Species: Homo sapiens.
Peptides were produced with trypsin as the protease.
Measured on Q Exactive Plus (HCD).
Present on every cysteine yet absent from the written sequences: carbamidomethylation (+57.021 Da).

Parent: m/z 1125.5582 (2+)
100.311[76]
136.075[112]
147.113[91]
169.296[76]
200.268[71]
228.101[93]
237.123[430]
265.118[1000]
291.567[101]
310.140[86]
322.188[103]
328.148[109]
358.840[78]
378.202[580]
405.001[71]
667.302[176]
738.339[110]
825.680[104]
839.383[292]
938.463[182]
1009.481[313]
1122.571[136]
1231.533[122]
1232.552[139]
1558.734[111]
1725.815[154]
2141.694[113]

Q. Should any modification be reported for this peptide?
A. Negative.

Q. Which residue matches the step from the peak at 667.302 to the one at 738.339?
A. Measured gap 71.037 versus residue mass 71.037: a match to alanine (A).

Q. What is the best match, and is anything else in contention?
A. TYLFPETEFIAVTAYQNDK 90%

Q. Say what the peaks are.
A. 136.075 = immonium Y, 147.113 = y1, 237.123 = a2, 265.118 = b2, 310.140 = int. PET-H2O, 328.148 = int. PET, 378.202 = b3, 667.302 = y5, 738.339 = y6, 839.383 = y7, 938.463 = y8, 1009.481 = y9, 1122.571 = y10, 1725.815 = y15

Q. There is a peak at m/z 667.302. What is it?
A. The peak at m/z 667.302 is the ion y5, which here means the last 5 residues (YQNDK), charge 1+.

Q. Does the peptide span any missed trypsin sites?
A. No.

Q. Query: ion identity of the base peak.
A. Assignment for m/z 265.118: b2, i.e. the first 2 residues (TY), charge 1+.